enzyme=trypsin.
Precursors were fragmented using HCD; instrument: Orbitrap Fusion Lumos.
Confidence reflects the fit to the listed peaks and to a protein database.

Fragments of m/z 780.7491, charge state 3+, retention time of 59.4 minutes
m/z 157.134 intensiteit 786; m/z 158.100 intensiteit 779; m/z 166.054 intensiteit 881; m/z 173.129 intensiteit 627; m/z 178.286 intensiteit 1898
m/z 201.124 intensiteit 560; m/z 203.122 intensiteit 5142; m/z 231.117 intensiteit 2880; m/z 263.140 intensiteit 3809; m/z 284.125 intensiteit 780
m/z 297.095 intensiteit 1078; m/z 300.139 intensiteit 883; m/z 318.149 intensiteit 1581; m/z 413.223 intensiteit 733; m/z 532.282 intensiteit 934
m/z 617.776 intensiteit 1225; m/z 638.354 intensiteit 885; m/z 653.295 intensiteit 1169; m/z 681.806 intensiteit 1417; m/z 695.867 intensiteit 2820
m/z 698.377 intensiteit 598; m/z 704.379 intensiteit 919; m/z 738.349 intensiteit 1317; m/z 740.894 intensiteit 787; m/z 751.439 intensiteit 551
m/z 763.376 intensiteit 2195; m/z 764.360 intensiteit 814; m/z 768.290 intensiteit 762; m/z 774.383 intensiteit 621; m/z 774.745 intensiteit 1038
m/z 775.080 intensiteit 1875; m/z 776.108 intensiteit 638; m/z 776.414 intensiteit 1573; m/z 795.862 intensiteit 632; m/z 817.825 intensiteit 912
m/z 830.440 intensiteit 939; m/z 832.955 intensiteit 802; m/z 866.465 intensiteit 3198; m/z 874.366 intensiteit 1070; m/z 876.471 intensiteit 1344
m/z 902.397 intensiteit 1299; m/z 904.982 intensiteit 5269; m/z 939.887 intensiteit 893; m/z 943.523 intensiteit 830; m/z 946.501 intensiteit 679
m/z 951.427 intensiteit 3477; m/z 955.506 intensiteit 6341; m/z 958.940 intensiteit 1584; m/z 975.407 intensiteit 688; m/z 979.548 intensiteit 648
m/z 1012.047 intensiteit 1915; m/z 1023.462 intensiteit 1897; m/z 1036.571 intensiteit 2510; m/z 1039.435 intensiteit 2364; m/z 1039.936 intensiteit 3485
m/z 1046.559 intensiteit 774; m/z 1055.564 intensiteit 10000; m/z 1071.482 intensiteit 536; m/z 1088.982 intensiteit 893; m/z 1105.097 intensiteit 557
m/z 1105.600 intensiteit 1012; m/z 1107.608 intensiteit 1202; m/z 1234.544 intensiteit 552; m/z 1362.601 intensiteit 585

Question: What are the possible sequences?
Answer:
  MVSLTGSIATGEHIISHTASSIK	0.99

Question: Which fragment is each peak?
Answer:
830.44  y8
943.52  y9
740.89  y14^2
776.41  y15^2
832.96  y16^2
876.47  y17^2
904.98  y18^2
955.51  y19^2
1012.05  y20^2
1055.56  y21^2
1105.10  y22^2
231.12  b2
318.15  b3
532.28  b5
946.50  y19-18^2
1046.56  y21-18^2
300.14  b3-18
413.22  b4-18
203.12  a2
774.75  precursor-18^3
775.08  precursor-17^3
173.13  internal SL-28
201.12  internal SL
1105.60  y22^2 M+1

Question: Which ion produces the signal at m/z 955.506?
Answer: mz=955.506; ion=y19^2; description=the last 19 residues (TGSIATGEHIISHTASSIK), charge 2+

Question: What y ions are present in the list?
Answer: y8, y9, y14, y15, y16, y17, y18, y19, y20, y21 and y22.

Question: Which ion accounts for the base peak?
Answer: m/z 1055.564 corresponds to y21^2, i.e. the last 21 residues (SLTGSIATGEHIISHTASSIK), charge 2+.